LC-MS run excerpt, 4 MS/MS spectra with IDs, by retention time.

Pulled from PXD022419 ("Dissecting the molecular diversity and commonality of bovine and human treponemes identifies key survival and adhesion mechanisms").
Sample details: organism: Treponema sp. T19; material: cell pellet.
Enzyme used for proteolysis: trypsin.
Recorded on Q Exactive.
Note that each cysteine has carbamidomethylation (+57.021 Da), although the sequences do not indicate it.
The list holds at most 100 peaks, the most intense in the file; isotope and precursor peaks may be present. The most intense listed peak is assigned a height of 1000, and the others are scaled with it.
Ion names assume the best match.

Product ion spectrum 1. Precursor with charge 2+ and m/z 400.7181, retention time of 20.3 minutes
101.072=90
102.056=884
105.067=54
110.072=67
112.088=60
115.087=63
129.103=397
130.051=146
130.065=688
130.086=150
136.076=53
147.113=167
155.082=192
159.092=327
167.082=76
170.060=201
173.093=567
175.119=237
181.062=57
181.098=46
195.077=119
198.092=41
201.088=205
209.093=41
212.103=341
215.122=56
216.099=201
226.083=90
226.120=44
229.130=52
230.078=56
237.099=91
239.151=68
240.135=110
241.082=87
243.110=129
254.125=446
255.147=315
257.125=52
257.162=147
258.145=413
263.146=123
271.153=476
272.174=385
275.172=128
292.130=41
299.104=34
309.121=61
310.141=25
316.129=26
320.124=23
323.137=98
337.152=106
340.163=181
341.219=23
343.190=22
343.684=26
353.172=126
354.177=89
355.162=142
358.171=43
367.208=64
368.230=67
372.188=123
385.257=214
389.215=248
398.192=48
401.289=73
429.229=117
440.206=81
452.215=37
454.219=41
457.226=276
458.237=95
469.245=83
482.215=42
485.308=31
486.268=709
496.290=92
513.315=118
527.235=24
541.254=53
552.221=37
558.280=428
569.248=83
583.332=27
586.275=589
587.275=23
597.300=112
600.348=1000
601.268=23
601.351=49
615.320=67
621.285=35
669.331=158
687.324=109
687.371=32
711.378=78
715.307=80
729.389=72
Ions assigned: 175.119 -> y1 | 272.174 -> y2 | 385.257 -> y3 | 513.315 -> y4 | 257.162 -> y4 2+ | 600.348 -> y5 | 729.389 -> y6 | 201.088 -> b2 | 255.147 -> y2-NH3 | 368.230 -> y3-NH3 | 496.290 -> y4-NH3 | 711.378 -> y6-H2O | 173.093 -> a2 | 101.072 -> immonium Q | 102.056 -> immonium E | 112.088 -> immonium R-NH3 | 601.351 -> y5 iso1
Best hit: AESQLPR (high)

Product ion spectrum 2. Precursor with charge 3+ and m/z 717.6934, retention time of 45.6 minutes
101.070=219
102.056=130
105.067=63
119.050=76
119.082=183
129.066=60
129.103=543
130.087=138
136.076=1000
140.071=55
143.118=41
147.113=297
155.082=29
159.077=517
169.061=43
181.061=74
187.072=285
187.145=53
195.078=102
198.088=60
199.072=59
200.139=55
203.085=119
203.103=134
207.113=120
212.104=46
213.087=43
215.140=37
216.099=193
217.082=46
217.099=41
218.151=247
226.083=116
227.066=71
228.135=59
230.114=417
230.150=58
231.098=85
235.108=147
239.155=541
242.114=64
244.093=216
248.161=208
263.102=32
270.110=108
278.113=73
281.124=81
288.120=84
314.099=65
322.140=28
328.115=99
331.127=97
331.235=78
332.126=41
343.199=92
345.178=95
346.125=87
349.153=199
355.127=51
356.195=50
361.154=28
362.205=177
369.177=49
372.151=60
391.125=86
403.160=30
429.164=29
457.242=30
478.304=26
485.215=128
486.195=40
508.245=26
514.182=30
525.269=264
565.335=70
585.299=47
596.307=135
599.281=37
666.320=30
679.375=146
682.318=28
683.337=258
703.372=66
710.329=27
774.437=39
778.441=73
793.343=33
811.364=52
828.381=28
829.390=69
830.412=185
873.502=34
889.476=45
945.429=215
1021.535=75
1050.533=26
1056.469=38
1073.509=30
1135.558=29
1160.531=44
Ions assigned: 147.113 -> y1 | 218.151 -> y2 | 331.235 -> y3 | 478.304 -> y4 | 565.335 -> y5 | 679.375 -> y6 | 778.441 -> y7 | 1021.535 -> y9 | 703.372 -> y12 2+ | 187.072 -> b2 | 288.120 -> b3 | 129.103 -> y1-H2O | 130.087 -> y1-NH3 | 200.139 -> y2-H2O | 889.476 -> y8-NH3 | 169.061 -> b2-H2O | 270.110 -> b3-H2O | 514.182 -> b5-H2O | 828.381 -> b15-H2O 2+ | 159.077 -> a2 | 328.115 -> internal TED-H2O | 346.125 -> internal TED | 349.153 -> internal NSF | 372.151 -> internal QQD | 101.070 -> immonium Q | 102.056 -> immonium E
Best hit: DATEDTIKQQDQVNSFIAK (high)

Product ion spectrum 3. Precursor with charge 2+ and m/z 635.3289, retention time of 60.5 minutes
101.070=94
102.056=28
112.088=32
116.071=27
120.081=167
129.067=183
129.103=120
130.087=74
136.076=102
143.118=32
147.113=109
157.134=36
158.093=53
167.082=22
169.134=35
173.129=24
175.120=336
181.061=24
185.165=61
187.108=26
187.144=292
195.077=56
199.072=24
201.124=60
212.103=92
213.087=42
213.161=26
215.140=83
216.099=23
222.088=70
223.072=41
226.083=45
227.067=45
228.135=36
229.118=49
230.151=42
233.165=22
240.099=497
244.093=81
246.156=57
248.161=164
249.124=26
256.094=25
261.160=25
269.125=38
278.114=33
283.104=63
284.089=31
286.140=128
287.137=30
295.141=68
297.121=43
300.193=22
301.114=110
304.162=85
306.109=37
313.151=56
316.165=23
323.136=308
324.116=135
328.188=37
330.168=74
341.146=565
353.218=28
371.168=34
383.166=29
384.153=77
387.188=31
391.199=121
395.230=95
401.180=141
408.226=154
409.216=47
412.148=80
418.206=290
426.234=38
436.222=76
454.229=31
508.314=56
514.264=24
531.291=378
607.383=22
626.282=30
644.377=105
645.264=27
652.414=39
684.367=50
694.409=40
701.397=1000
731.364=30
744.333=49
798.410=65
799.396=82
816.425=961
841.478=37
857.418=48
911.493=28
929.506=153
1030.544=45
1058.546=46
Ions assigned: 175.120 -> y1 | 304.162 -> y2 | 418.206 -> y3 | 531.291 -> y4 | 644.377 -> y5 | 701.397 -> y6 | 816.425 -> y7 | 929.506 -> y8 | 240.099 -> b2 | 341.146 -> b3 | 454.229 -> b4 | 626.282 -> b6 | 158.093 -> y1-NH3 | 287.137 -> y2-NH3 | 401.180 -> y3-NH3 | 514.264 -> y4-NH3 | 684.367 -> y6-NH3 | 798.410 -> y7-H2O | 799.396 -> y7-NH3 | 911.493 -> y8-H2O | 222.088 -> b2-H2O | 223.072 -> b2-NH3 | 323.136 -> b3-H2O | 324.116 -> b3-NH3 | 436.222 -> b4-H2O | 212.103 -> a2 | 313.151 -> a3 | 426.234 -> a4 | 187.144 -> internal TL-CO | 201.124 -> internal LD-CO | 215.140 -> internal TL | 228.135 -> internal IN | 229.118 -> internal LD | 286.140 -> internal LDG | 330.168 -> internal TLD | 387.188 -> internal TLDG | 101.070 -> immonium Q | 102.056 -> immonium E | 112.088 -> immonium R-NH3
Best hit: [Gln->pyro-Glu]-QQTLDGLINER (high)
Likely co-fragmented peptide: QDGQFSVLFTK, charge 2, m/z 635.33; its peaks: 147.113 -> y1 | 244.093 -> b2 | 248.161 -> y2 | 301.114 -> b3 | 395.230 -> y3 | 508.314 -> y4 | 607.383 -> y5

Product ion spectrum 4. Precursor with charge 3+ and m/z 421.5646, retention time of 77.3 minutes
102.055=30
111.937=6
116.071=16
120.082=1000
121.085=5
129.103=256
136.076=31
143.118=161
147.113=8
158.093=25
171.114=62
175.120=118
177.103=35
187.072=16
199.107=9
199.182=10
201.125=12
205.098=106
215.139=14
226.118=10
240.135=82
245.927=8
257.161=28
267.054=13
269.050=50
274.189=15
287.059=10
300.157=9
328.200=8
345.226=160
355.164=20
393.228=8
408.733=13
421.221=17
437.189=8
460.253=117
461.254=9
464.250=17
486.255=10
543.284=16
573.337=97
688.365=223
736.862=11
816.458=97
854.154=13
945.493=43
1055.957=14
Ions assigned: 175.120 -> y1 | 274.189 -> y2 | 345.226 -> y3 | 460.253 -> y4 | 573.337 -> y5 | 688.365 -> y6 | 816.458 -> y7 | 408.733 -> y7 2+ | 205.098 -> b2 | 158.093 -> y1-NH3 | 257.161 -> y2-NH3 | 328.200 -> y3-NH3 | 464.250 -> y8-H2O 2+ | 177.103 -> a2 | 143.118 -> internal GL-CO | 171.114 -> internal GL | 187.072 -> internal DA | 300.157 -> internal GLE | 486.255 -> internal LEKD | 102.055 -> immonium E | 120.082 -> immonium F | 121.085 -> immonium F iso1 | 461.254 -> y4 iso1
Best hit: FGLEKDIDAVR (high)